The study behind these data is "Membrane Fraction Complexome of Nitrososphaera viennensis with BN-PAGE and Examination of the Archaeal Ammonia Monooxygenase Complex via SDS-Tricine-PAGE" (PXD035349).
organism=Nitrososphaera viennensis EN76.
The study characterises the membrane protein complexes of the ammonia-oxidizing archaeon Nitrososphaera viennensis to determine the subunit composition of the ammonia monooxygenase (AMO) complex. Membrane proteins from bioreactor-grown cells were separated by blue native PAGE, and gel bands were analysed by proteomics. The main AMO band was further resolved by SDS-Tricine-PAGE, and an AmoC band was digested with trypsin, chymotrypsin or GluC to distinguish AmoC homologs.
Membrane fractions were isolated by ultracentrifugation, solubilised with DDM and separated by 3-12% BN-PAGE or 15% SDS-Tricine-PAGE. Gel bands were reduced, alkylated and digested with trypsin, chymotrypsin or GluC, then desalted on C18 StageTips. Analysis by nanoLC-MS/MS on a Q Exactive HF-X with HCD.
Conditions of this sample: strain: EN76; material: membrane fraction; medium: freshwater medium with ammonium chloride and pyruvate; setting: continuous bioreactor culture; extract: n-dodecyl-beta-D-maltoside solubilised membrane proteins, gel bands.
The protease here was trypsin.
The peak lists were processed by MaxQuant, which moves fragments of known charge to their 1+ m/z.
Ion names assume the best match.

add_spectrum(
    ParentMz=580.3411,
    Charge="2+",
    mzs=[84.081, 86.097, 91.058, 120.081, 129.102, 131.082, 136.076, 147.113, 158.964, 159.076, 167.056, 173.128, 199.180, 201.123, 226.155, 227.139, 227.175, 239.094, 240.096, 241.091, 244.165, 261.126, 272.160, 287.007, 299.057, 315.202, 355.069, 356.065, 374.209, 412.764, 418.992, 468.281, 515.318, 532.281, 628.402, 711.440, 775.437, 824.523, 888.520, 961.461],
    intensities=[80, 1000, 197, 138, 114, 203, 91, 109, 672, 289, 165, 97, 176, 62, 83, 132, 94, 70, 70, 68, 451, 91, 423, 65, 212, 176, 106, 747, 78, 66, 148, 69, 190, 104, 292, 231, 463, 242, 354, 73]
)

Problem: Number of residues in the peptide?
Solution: 11 residues long.

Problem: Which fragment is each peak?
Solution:
* 147.11 = y1+ +K
* 244.17 = y2+ +P
* 315.20 = y3+ +A
* 515.32 = y5+ +SL
* 628.40 = y6+ +L
* 775.44 = y7+ +M(+15.99)
* 888.52 = y8+ +L
* 159.08 = b2+ +SA
* 272.16 = b3+ +L
* 532.28 = b5+ +LM(+15.99)
* 129.10 = y1-H2O+
* 226.16 = y2-H2O+
* 227.14 = y2-NH3+
* 711.44 = y7-CH4SO+
* 824.52 = y8-CH4SO+
* 468.28 = b5-CH4SO+
* 131.08 = a2+
* 173.13 = int LS-CO
* 199.18 = int LL-CO
* 201.12 = int LS
* 227.18 = int LL
* 261.13 = int LM(+15.99)
* 374.21 = int LLM(+15.99)
* 84.08 = imm. K-NH3
* 86.10 = imm. L/I

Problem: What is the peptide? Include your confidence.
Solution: SALLM(+15.99)LSLAPK (0.99)

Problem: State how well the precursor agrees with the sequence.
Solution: The calculated m/z is 580.3414, so the error is -0.5 ppm.

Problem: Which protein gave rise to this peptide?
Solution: DUF2070-domain containing protein (NVIE_001540, A0A060HFG8), residues 348 to 358.

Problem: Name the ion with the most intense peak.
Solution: That peak, m/z 86.097, is imm. L/I: the immonium ion of leucine or isoleucine.

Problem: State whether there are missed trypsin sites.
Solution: Zero.